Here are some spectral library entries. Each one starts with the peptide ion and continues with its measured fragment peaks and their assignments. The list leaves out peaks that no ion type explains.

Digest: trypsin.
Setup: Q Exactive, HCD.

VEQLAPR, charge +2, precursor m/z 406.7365
175.119; 60 "y1" | 201.123; 99 "a2" | 229.118; 38 "b2" | 272.172; 52 "y2" | 343.209; 46 "y3" | 456.295; 60 "y4" | 584.351; 100 "y5" | 713.394; 35 "y6"
Certainty: 0.99

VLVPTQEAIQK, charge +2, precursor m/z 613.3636
129.103; 13 "y1-18" | 147.113; 6 "y1" | 171.113; 6 "internal PT-28" | 185.165; 55 "a2" | 199.107; 5 "internal PT" | 213.160; 100 "b2" | 258.145; 5 "y2-17" | 275.171; 4 "y2" |
309.155; 4 "internal PTQ-18" | 312.227; 6 "b3" | 327.166; 5 "internal PTQ" | 388.256; 4 "y3" | 456.211; 6 "internal PTQE" | 457.751; 36 "y8(2+)" | 459.290; 8 "y4" | 507.283; 4 "y9(2+)" |
527.247; 17 "internal PTQEA" | 588.334; 5 "y5" | 640.331; 10 "internal PTQEAI" | 699.365; 4 "y6-17" | 716.398; 8 "y6" | 817.443; 11 "y7" | 896.478; 3 "y8-18" | 914.496; 63 "y8" |
1013.567; 9 "y9"
Certainty: 0.99